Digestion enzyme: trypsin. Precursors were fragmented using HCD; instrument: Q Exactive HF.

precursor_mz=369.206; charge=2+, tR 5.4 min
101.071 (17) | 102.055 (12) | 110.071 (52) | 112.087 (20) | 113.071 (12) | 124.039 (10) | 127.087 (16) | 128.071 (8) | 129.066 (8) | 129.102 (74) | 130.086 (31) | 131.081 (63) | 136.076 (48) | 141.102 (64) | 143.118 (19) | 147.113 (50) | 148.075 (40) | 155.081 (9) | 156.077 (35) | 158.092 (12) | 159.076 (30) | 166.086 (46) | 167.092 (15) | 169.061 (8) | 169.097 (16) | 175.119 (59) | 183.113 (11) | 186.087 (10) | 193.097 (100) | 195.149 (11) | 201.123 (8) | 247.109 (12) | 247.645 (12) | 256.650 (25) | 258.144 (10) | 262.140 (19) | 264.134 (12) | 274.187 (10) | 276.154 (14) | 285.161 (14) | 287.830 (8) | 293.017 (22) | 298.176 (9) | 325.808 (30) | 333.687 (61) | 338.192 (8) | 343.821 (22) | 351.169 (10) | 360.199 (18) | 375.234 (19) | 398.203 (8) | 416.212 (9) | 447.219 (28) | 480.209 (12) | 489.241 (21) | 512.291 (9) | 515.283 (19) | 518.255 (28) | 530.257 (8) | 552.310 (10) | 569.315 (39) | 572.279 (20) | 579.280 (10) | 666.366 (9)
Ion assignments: 175.119 (y1 +R); 274.187 (y2 +V); 375.234 (y3 +T); 512.291 (y4 +H); 256.650 (y4^2); 569.315 (y5 +G); 285.161 (y5^2); 666.366 (y6 +P); 333.687 (y6^2); 169.097 (b2 +AP); 158.092 (y1-17); 247.645 (y4-18^2); 276.154 (y5-18^2); 141.102 (a2); 360.199 (precursor-18^2); 110.071 (imm. H); 112.087 (imm. R-17)
Proposed sequence: APGHTVR
Estimated confidence: almost certain, 99%
Could also be: none found
Formula: C31H52N12O9
Theoretical neutral mass: 736.3980 Da
Matched intensity: 31%
Cleavages seen: 6 of 6
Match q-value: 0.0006
Observed mass: 736.397 Da
Residues whose order the peaks leave open: none